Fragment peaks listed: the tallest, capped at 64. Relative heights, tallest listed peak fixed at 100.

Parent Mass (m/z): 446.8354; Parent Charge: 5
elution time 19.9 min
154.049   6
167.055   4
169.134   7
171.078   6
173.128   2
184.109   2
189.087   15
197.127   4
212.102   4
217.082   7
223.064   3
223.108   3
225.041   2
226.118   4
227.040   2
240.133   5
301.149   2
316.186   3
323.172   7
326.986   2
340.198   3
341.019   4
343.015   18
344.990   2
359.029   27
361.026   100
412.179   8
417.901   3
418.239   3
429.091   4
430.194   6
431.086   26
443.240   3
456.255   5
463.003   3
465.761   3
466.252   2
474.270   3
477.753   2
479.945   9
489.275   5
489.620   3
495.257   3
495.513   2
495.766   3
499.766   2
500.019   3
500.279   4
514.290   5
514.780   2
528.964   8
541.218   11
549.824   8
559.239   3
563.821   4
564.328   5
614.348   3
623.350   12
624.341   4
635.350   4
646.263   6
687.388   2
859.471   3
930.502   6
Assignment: SEEKGDPNKPSGFRSVKAPVT
Probability correct: 90%
Close rivals: none
Modifications: none | Molecular formula: C96H156N28O33 | Calculated monoisotopic mass: 2229.1390 Da | Error: +0.7 ppm | Protein match: PDZ and LIM domain protein 1 (PDLIM1, O00151)
Ions assigned:
154.049   6 <none>
167.055   4 <none>
169.134   7 <none>
171.078   6 <none>
173.128   2 <none>
184.109   2 <none>
189.087   15 <a2>
197.127   4 <none>
212.102   4 <none>
217.082   7 <b2>
223.064   3 <none>
223.108   3 <none>
225.041   2 <none>
226.118   4 <none>
227.040   2 <none>
240.133   5 <none>
301.149   2 <none>
316.186   3 <y3>
323.172   7 <none>
326.986   2 <none>
340.198   3 <none>
341.019   4 <none>
343.015   18 <none>
344.990   2 <none>
359.029   27 <none>
361.026   100 <none>
412.179   8 <none>
417.901   3 <none>
418.239   3 <none>
429.091   4 <none>
430.194   6 <none>
431.086   26 <none>
443.240   3 <none>
456.255   5 <none>
463.003   3 <none>
465.761   3 <none>
466.252   2 <none>
474.270   3 <none>
477.753   2 <none>
479.945   9 <none>
489.275   5 <none>
489.620   3 <none>
495.257   3 <none>
495.513   2 <none>
495.766   3 <none>
499.766   2 <none>
500.019   3 <none>
500.279   4 <none>
514.290   5 <none>
514.780   2 <none>
528.964   8 <y15+++>
541.218   11 <none>
549.824   8 <none>
559.239   3 <none>
563.821   4 <none>
564.328   5 <none>
614.348   3 <y12-H2O++>
623.350   12 <y12++>
624.341   4 <none>
635.350   4 <none>
646.263   6 <b6>
687.388   2 <y13++>
859.471   3 <none>
930.502   6 <none>

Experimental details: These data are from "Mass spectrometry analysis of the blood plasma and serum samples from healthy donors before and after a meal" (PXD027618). Species: Homo sapiens. Recorded for this sample: material: blood serum; clinical group: healthy; extract: endogenous peptides (below 10 kDa ultrafiltrate, C18 desalted). Take into account that no protease digestion was applied to these peptides. Acquisition instrument: Q Exactive HF.